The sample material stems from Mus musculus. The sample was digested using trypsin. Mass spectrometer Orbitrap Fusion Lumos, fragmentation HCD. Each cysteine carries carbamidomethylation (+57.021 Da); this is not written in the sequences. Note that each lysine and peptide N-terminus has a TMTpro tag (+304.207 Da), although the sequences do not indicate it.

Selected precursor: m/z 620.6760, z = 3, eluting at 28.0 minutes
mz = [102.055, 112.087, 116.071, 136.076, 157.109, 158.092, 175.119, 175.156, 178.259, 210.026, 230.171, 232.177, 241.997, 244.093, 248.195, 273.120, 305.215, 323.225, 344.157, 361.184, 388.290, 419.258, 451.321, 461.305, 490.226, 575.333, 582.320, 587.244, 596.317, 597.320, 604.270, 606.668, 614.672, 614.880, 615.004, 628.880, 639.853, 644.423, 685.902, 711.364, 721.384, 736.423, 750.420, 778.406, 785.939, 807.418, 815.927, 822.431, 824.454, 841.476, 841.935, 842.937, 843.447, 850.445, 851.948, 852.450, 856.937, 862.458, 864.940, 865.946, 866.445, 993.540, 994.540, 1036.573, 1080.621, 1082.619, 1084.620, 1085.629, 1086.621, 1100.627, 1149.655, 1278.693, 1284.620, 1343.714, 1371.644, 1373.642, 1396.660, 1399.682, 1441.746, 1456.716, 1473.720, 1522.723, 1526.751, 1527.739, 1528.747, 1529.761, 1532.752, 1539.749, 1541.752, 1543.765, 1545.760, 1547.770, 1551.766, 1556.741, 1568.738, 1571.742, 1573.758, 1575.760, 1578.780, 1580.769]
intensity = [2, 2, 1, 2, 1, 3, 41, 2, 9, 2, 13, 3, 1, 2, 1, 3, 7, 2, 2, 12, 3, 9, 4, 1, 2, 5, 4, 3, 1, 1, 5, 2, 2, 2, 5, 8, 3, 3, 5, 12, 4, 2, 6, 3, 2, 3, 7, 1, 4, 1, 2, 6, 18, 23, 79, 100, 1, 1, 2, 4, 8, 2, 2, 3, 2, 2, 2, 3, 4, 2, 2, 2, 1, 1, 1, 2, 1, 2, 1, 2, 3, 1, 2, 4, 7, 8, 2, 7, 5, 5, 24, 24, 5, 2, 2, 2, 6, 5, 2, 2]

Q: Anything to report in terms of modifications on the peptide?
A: No.

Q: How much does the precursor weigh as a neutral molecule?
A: 1859.006 Da; that is (m/z − 1.00728) times 3.

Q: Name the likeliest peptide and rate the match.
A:
1) NYEIKNEADR, 99%

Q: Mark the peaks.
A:
- 102.055: imm. E
- 112.087: imm. R-NH3
- 136.076: imm. Y
- 157.109: y1-H2O
- 158.092: y1-NH3
- 175.119: y1
- 273.120: y2-NH3
- 305.215: cleaved tag
- 344.157: y3-NH3
- 361.184: y3
- 419.258: b1
- 490.226: y4
- 575.333: y7++
- 582.320: b2
- 587.244: y5-NH3
- 604.270: y5
- 614.672: precursor-H2O+++
- 615.004: precursor-NH3+++
- 628.880: b5++
- 639.853: y8++
- 685.902: b6++
- 711.364: b3
- 721.384: y9++
- 750.420: b7++
- 785.939: b8++
- 807.418: b4-NH3
- 824.454: b4
- 843.447: b9++
- 1036.573: y6
- 1149.655: y7
- 1278.693: y8